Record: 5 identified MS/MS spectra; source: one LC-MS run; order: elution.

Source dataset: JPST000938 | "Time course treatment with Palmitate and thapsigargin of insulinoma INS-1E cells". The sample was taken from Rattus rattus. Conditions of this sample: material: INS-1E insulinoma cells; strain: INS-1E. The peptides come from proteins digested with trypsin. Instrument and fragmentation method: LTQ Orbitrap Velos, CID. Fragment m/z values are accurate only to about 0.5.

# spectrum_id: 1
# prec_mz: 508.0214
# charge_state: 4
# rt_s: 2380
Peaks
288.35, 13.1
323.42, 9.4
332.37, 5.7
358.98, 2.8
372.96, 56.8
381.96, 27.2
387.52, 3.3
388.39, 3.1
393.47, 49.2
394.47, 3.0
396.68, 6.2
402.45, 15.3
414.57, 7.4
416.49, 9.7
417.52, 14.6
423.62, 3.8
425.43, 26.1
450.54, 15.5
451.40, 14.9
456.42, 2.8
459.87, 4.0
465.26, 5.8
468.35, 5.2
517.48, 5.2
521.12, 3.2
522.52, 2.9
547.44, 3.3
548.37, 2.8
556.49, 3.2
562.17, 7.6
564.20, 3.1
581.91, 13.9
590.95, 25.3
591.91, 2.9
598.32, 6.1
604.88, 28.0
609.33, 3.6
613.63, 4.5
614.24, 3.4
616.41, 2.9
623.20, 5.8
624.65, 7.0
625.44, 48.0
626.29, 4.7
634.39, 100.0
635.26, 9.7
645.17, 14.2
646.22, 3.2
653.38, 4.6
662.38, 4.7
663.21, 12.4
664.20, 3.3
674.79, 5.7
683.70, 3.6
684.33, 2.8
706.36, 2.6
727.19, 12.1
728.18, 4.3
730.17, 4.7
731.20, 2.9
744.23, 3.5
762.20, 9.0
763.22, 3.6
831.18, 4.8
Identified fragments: y5++ 402.45, b3 562.17, y8-H2O++ 581.91, y8++ 590.95, b9-H2O++ 604.88, y3 609.33, y9-H2O++ 625.44, y9++ 634.39, b4-H2O 645.17, b4-H2O isotope 646.22, b4 663.21, b4 isotope 664.20, y4 706.36, b5 762.20, b5 isotope 763.22
Proposed peptide: [+304.2054]-GEATVSFDDPPSAK[+304.2054]
Conf.: near certain
Mods: an iTRAQ 8-plex tag on the N-terminus and an iTRAQ 8-plex tag on K14
Precursor mass error: -3.0 ppm
Backbone bonds with an ion: 7 of 13

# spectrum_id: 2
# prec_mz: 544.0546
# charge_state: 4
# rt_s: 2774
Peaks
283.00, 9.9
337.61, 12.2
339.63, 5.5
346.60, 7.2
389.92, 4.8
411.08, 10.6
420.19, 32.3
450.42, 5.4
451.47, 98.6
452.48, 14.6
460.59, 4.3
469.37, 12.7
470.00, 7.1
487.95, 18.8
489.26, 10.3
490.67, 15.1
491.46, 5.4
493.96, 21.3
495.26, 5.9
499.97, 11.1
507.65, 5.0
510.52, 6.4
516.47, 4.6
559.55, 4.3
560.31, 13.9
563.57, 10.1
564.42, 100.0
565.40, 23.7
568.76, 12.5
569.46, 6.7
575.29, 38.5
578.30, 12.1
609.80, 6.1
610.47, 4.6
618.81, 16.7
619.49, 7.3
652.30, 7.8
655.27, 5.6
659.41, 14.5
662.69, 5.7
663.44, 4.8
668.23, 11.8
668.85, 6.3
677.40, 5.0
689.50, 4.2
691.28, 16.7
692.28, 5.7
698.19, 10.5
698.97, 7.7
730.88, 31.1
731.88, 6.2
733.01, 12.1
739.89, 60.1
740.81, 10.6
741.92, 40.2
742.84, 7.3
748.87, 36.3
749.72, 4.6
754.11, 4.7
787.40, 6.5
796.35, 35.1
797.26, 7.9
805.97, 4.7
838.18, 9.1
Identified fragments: b1 420.19, y1 451.47, y1 isotope 452.48, b6++ 469.37, b3-H2O 560.31, y2 564.42, y2 isotope 565.40, b3 578.30, y9++ 618.81, y10-H2O++ or y3-H2O 659.41, y3 677.40, b4 691.28, b4 isotope 692.28, b11++ 698.19, y11-H2O++ 733.01, b12-H2O++ 739.89, y11++ 741.92, b12++ 748.87, b13-H2O++ 796.35
Proposed peptide: [+304.2054]-DASLM[+15.9949]VTNDGATILK[+304.2054]
Conf.: near certain
Mods: an iTRAQ 8-plex tag on the N-terminus, oxidation on M5 and an iTRAQ 8-plex tag on K15
Precursor mass error: -1.3 ppm
Backbone bonds with an ion: 8 of 14

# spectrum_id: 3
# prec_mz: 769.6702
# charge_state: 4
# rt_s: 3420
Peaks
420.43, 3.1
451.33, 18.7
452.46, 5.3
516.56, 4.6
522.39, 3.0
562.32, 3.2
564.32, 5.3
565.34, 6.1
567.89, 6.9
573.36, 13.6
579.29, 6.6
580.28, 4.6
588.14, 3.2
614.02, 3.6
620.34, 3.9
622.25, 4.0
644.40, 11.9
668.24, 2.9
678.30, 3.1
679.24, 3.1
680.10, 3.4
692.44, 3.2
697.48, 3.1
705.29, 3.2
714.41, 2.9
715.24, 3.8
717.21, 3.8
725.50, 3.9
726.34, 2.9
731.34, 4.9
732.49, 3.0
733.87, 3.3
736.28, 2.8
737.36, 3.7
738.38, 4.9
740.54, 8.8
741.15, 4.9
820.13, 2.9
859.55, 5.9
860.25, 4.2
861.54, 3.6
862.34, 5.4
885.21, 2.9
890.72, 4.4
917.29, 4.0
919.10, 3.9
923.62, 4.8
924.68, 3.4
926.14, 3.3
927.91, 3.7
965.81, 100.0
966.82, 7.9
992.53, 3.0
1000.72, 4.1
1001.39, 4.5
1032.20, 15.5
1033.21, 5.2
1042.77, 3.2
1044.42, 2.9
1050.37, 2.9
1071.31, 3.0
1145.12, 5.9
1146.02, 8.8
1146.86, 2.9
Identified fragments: y1 451.33, y1 isotope 452.46, y2 564.32, b2 565.34, b8++ 573.36, b3-H2O 644.40, y3 692.44, y14++ 965.81
Proposed peptide: [+304.2054]-LM[+15.9949]PLEAGIPDPPNM[+15.9949]SEELIQLK[+304.2054]
Conf.: very likely
Mods: an iTRAQ 8-plex tag on the N-terminus, oxidation on M2, oxidation on M14 and an iTRAQ 8-plex tag on K22
Precursor mass error: +0.8 ppm
Backbone bonds with an ion: 5 of 21

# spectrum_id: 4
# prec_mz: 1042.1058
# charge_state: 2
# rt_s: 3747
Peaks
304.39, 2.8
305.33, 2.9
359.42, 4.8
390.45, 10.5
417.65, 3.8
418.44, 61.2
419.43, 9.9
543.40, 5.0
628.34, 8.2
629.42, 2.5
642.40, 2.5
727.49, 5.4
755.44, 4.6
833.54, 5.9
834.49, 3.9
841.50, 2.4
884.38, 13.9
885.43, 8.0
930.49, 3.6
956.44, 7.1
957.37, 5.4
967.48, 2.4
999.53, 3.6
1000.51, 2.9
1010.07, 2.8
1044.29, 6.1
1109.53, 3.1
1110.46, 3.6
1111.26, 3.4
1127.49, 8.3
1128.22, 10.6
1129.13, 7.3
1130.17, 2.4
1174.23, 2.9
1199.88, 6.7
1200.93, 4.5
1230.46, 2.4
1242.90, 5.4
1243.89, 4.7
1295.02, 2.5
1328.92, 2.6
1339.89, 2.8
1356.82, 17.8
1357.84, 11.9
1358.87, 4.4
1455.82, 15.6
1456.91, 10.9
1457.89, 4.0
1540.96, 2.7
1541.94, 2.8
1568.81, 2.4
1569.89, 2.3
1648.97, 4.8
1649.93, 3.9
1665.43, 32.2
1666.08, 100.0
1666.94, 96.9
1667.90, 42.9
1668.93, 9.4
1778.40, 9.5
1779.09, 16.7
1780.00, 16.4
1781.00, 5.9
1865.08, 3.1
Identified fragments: y3 359.42, a1 390.45, b1 418.44, b1 isotope 419.43, y5 543.40, b3 628.34, b3 isotope 629.42, y6 642.40, b4 727.49, y7 755.44, y15++ 833.54, b5 841.50, y8 884.38, y8 isotope 885.43, b6 956.44, b6 isotope 957.37, y9 999.53, y9 isotope 1000.51, y10-H2O 1109.53, y10-NH3 1110.46, y10 1127.49, b8 1199.88, b8 isotope 1200.93, b9 1328.92, y12 1356.82, y12 isotope 1357.84, y13 1455.82, y13 isotope 1456.91, b11 1540.96, b11 isotope 1541.94, y14 1568.81, y14 isotope 1569.89, y15-NH3 1648.97, y15-NH3 isotope 1649.93, y15 1666.08, y15 isotope 1666.94
Proposed peptide: [+304.2054]-LPIVNDQDELVAIIAR
Conf.: near certain
Mods: an iTRAQ 8-plex tag on the N-terminus
Precursor mass error: -1.0 ppm
Backbone bonds with an ion: 12 of 15

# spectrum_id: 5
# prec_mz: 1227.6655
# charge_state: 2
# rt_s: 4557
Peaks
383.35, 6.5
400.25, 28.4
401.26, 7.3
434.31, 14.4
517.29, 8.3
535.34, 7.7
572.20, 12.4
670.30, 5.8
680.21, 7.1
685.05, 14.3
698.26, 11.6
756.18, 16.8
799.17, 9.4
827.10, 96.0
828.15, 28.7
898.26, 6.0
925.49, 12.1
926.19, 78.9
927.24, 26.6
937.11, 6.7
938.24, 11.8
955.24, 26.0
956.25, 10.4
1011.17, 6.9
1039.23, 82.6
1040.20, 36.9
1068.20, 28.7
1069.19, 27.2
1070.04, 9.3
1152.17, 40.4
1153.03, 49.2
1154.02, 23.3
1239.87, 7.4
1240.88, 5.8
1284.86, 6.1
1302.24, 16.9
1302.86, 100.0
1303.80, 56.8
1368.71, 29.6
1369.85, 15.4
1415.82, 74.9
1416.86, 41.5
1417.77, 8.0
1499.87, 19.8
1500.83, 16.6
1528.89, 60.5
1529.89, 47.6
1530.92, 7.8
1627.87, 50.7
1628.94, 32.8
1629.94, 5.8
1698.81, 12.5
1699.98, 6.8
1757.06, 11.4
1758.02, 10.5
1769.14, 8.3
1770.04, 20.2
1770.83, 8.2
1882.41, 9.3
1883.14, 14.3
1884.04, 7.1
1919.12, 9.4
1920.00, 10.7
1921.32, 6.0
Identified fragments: y3-NH3 383.35, y3 400.25, y3 isotope 401.26, b1 434.31, b2-H2O 517.29, b2 535.34, y5 572.20, a3 670.30, b3-H2O 680.21, b3 698.26, y7 756.18, a4 799.17, y8 or b4 827.10, a5 898.26, b5 926.19, b5 isotope 927.24, y9 955.24, y9 isotope 956.25, y18++ 1011.17, b6 1039.23, b6 isotope 1040.20, b8 1239.87, b8 isotope 1240.88, y12-H2O 1284.86, y12 1302.86, y12 isotope 1303.80, b9-H2O 1368.71, b9-H2O isotope 1369.85, y13 1415.82, y13 isotope 1416.86, b10 1499.87, b10 isotope 1500.83, y14 1528.89, y14 isotope 1529.89, y15 1627.87, y15 isotope 1628.94, b12 1698.81, b12 isotope 1699.98, y16 1757.06, y16 isotope 1758.02, b13 1770.04, b14 1883.14, b14 isotope 1884.04
Proposed peptide: [+304.2054]-ETYEVLLSFIQAALGDQPR
Conf.: near certain
Mods: an iTRAQ 8-plex tag on the N-terminus
Precursor mass error: +2.3 ppm
Backbone bonds with an ion: 13 of 18